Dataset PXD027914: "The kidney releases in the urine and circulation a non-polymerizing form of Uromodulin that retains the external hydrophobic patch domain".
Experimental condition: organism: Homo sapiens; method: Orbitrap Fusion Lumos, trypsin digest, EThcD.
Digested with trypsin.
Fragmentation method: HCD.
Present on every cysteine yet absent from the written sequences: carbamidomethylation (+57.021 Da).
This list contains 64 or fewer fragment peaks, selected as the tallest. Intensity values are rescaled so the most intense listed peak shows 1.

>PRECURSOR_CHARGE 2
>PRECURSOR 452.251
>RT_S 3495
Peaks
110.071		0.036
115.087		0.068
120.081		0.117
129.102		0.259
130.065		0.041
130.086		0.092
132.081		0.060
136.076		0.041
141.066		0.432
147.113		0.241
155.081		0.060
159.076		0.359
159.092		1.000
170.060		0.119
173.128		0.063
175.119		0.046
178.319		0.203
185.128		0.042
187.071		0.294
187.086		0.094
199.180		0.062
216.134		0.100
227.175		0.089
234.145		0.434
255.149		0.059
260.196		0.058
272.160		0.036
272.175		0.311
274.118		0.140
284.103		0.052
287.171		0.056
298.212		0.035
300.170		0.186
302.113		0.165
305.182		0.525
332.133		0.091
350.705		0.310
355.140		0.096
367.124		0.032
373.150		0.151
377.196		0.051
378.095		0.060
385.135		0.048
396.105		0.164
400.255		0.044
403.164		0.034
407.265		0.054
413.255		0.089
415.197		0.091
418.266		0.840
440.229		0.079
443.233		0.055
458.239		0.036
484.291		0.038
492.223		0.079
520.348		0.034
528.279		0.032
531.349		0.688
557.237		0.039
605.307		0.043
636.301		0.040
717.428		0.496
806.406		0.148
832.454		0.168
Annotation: 147.113 [y1 +K], 234.145 [y2 +S], 305.182 [y3 +A], 418.266 [y4 +L], 531.349 [y5 +I], 717.428 [y6 +W], 832.454 [y7 +D], 187.071 [b2 +AD], 373.150 [b3 +W], 129.102 [y1-H2O], 130.086 [y1-NH3], 216.134 [y2-H2O], 287.171 [y3-H2O], 400.255 [y4-H2O], 350.705 [y6-NH3(2+)], 355.140 [b3-H2O], 159.076 [a2], 185.128 [LA internal], 199.180 [IL-CO internal], 227.175 [IL internal], 272.160 [LAS internal], 272.175 [WI-CO internal], 274.118 [DW-CO internal], 298.212 [ILA internal], 300.170 [WI internal], 302.113 [DW internal], 413.255 [WIL internal], 415.197 [DWI internal], 484.291 [WILA internal], 528.279 [DWIL internal], 159.092 [W immonium]
Top hit: ADWILASK
Conf.: very strong
Share of listed intensity explained: 74%; Bond coverage: 7 of 7; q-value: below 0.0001; Precursor neutral mass: 902.487 Da